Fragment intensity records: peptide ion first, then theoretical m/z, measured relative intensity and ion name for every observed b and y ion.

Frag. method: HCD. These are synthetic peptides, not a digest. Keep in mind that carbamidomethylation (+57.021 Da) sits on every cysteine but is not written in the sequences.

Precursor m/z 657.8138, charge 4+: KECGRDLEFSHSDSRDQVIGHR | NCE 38
[175.119]=589 <y1>;
[258.145]=40 <b2>;
[312.178]=40 <y2>;
[369.199]=100 <y3>;
[373.666]=60 <b6^2+>;
[469.568]=90 <y12^3+>;
[482.283]=110 <y4>;
[494.729]=80 <b8^2+>;
[498.578]=70 <y13^3+>;
[534.289]=999 <y9^2+>;
[581.352]=70 <y5>;
[591.802]=70 <y10^2+>;
[631.298]=70 <b5>;
[635.318]=330 <y11^2+>;
[703.848]=220 <y12^2+>;
[709.410]=110 <y6>;
[747.364]=160 <y13^2+>;
[791.037]=220 <y20^3+>;
[820.898]=100 <y14^2+>;
[834.051]=390 <y21^3+>;
[885.419]=50 <y15^2+>;
[988.452]=90 <b8>;
[999.475]=50 <y17^2+>;
[1135.520]=50 <b9>;
[1222.552]=40 <b10>

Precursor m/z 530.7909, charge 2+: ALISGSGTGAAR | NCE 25
[175.119]=10 <y1>;
[185.128]=430 <b2>;
[246.156]=10 <y2>;
[298.213]=200 <b3>;
[374.215]=40 <y4>;
[382.188]=20 <y9^2+>;
[385.245]=100 <b4>;
[438.730]=440 <y10^2+>;
[442.266]=20 <b5>;
[475.262]=30 <y5>;
[495.272]=30 <y11^2+>;
[529.298]=20 <b6>;
[532.284]=130 <y6>;
[619.316]=130 <y7>;
[676.337]=410 <y8>;
[763.369]=999 <y9>;
[876.453]=280 <y10>

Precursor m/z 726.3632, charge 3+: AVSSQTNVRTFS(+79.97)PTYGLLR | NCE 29
[171.113]=519 <b2>;
[175.119]=90 <y1>;
[258.145]=130 <b3>;
[410.240]=60 <y7^2+>;
[458.309]=110 <y4>;
[621.372]=90 <y5>;
[695.848]=100 <y11^2+>;
[745.382]=80 <y12^2+>;
[802.403]=180 <y13^2+>;
[819.472]=280 <y7>;
[852.927]=460 <y14^2+>;
[916.956]=120 <y15^2+>;
[960.472]=250 <y16^2+>;
[986.471]=120 <y8>;
[1003.988]=999 <y17^2+>

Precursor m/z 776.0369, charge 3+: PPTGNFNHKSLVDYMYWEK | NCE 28
[147.113]=200 <y1>;
[276.155]=100 <y2>;
[462.235]=100 <y3>;
[497.249]=999 <b9^2+>;
[540.765]=400 <b10^2+>;
[597.307]=200 <b11^2+>;
[625.298]=200 <y4>;
[646.841]=300 <b12^2+>;
[704.354]=200 <b13^2+>;
[728.336]=100 <b7>;
[731.358]=200 <y11^2+>;
[851.406]=200 <b15^2+>;
[865.395]=300 <b8>;
[919.402]=200 <y6>;
[932.938]=300 <b16^2+>;
[1025.978]=100 <b17^2+>;
[1034.429]=300 <y7>;
[1090.499]=100 <b18^2+>;
[1115.025]=400 <y18^2+>;
[1133.497]=200 <y8>;
[1246.581]=200 <y9>;
[1333.613]=500 <y10>

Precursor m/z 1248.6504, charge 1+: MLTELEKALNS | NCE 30
[245.132]=170 <b2>;
[346.180]=140 <b3>;
[475.222]=460 <b4>;
[532.309]=500 <y5>;
[588.306]=260 <b5>;
[661.352]=170 <y6>;
[717.349]=310 <b6>;
[845.444]=200 <b7>;
[916.481]=999 <b8>;
[1029.565]=430 <b9>;
[1143.608]=180 <b10>

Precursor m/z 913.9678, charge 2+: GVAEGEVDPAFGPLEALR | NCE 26
[157.097]=50 <b2>;
[175.119]=50 <y1>;
[228.134]=80 <b3>;
[288.203]=30 <y2>;
[357.177]=90 <b4>;
[359.240]=60 <y3>;
[414.198]=30 <b5>;
[488.283]=20 <y4>;
[535.803]=50 <y10^2+>;
[543.241]=150 <b6>;
[642.309]=140 <b7>;
[698.420]=80 <y6>;
[735.883]=20 <y14^2+>;
[755.441]=270 <y7>;
[757.336]=120 <b8>;
[800.404]=20 <y15^2+>;
[835.923]=40 <y16^2+>;
[902.509]=150 <y8>;
[925.426]=40 <b10>;
[973.547]=40 <y9>;
[1070.599]=999 <y10>;
[1072.495]=30 <b11>;
[1129.516]=20 <b12>;
[1185.626]=470 <y11>;
[1284.695]=230 <y12>;
[1413.737]=50 <y13>;
[1470.759]=140 <y14>;
[1599.801]=20 <y15>

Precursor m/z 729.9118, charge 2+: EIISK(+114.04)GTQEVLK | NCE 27
[147.113]=140 <y1>;
[243.134]=519 <b2>;
[260.197]=210 <y2>;
[356.218]=150 <b3>;
[359.265]=90 <y3>;
[443.250]=100 <b4>;
[488.308]=70 <y4>;
[508.790]=140 <y8^2+>;
[550.783]=10 <b9^2+>;
[552.306]=669 <y9^2+>;
[608.848]=999 <y10^2+>;
[616.366]=60 <y5>;
[656.859]=10 <b11^2+>;
[665.390]=60 <y11^2+>;
[685.388]=90 <b5>;
[717.414]=120 <y6>;
[742.409]=20 <b6>;
[774.436]=989 <y7>;
[843.457]=20 <b7>;
[971.516]=20 <b8>;
[1016.573]=280 <y8>;
[1100.558]=30 <b9>;
[1103.605]=889 <y9>;
[1199.627]=70 <b10>;
[1216.690]=280 <y10>;
[1312.711]=60 <b11>

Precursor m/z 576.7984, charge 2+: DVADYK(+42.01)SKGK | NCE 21
[147.113]=40 <y1>;
[204.134]=160 <y2>;
[215.103]=519 <b2>;
[286.140]=160 <b3>;
[332.229]=20 <y3>;
[376.719]=20 <y6^2+>;
[401.167]=140 <b4>;
[419.261]=120 <y4>;
[434.232]=100 <y7^2+>;
[469.751]=999 <y8^2+>;
[519.285]=430 <y9^2+>;
[564.230]=20 <b5>;
[589.367]=150 <y5>;
[734.336]=40 <b6>;
[752.430]=280 <y6>;
[821.368]=40 <b7>;
[867.457]=360 <y7>;
[938.494]=739 <y8>;
[949.463]=40 <b8>;
[1006.484]=40 <b9>

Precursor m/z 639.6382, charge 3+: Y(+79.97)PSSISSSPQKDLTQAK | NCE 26
[147.113]=30 <y1>;
[218.150]=20 <y2>;
[341.090]=500 <b2>;
[402.235]=20 <y7^2+>;
[428.122]=130 <b3>;
[447.256]=10 <y4>;
[514.790]=130 <y9^2+>;
[515.154]=50 <b4>;
[558.306]=50 <y10^2+>;
[560.340]=10 <y5>;
[601.822]=130 <y11^2+>;
[628.238]=10 <b5>;
[645.338]=709 <y12^2+>;
[675.367]=60 <y6>;
[679.287]=20 <b12^2+>;
[701.880]=450 <y13^2+>;
[735.829]=10 <b13^2+>;
[745.396]=579 <y14^2+>;
[788.912]=999 <y15^2+>;
[803.462]=40 <y7>;
[837.439]=130 <y16^2+>;
[889.334]=20 <b8>;
[1028.573]=20 <y9>